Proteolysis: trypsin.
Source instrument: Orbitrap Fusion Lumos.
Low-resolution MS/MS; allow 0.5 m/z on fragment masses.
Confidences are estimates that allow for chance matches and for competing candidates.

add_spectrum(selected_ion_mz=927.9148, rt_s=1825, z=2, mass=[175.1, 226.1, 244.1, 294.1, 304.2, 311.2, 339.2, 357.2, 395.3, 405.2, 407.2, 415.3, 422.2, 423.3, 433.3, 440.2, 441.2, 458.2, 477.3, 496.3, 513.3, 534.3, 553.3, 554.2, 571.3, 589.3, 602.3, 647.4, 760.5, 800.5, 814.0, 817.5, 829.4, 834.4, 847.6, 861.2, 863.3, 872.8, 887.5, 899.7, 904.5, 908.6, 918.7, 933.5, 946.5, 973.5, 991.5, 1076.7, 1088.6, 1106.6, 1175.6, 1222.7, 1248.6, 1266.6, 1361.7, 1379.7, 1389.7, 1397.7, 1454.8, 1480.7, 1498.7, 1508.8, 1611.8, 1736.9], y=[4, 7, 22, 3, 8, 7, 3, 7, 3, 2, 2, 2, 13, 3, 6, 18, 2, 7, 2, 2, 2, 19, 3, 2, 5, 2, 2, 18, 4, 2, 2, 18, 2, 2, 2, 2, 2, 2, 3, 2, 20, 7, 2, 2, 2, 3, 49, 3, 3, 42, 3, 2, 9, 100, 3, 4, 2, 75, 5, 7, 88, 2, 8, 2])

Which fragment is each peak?
175.1 -> y1; 304.2 -> y2; 433.3 -> y3; 534.3 -> y4; 647.4 -> y5; 760.5 -> y6; 817.5 -> y7; 904.5 -> y8; 991.5 -> y9; 496.3 -> y9^2; 1106.6 -> y10; 1266.6 -> y11; 1397.7 -> y12; 1498.7 -> y13; 1611.8 -> y14; 244.1 -> b2; 357.2 -> b3; 458.2 -> b4; 589.3 -> b5; 415.3 -> y3-H2O; 800.5 -> y7-NH3; 887.5 -> y8-NH3; 973.5 -> y9-H2O; 1088.6 -> y10-H2O; 1248.6 -> y11-H2O; 1379.7 -> y12-H2O; 1480.7 -> y13-H2O; 226.1 -> b2-H2O; 339.2 -> b3-H2O; 440.2 -> b4-H2O; 571.3 -> b5-H2O

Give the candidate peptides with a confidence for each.
1. ENITMC(cam)DSSGIITEER: 99%

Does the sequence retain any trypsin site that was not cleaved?
Missed sites: 0.

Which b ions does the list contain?
b2, b3, b4 and b5.